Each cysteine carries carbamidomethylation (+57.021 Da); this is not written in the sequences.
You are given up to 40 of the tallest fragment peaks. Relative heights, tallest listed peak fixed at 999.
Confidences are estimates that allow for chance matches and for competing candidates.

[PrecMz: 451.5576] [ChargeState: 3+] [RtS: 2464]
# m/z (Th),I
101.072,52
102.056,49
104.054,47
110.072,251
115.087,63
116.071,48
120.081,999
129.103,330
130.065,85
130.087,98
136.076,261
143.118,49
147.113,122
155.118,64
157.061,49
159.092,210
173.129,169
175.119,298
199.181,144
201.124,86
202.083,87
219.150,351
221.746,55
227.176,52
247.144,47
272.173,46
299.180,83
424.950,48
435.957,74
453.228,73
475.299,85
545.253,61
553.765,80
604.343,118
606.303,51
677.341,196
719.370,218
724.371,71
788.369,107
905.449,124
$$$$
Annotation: 102.056 -> Imm-E, 120.081 -> Imm-F, 159.092 -> Imm-W, 175.119 -> y1, 202.083 -> int(SN), 219.150 -> a2, 247.144 -> b2, 453.228 -> y7^2+, 475.299 -> y4, 545.253 -> y9-NH3^2+, 553.765 -> y9^2+, 604.343 -> y5, 719.370 -> y6, 905.449 -> y7
Hits: {"FVSNWDEATKR": "high"}
PTMs: none; Elemental formula: C60H89N17O19; Bond coverage: 6 of 10; From protein: Ribosomal L1 domain-containing protein 1 (RSL1D1, O76021); Protein positions: 267-277; Species: Homo sapiens

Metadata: Sample from Homo sapiens. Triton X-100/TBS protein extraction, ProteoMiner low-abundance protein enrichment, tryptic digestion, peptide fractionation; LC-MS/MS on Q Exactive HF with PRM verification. Conditions of this sample: material: bladder tissue; method: LC-MS/MS, Q Exactive HF. For these spectra the fragmentation method was HCD.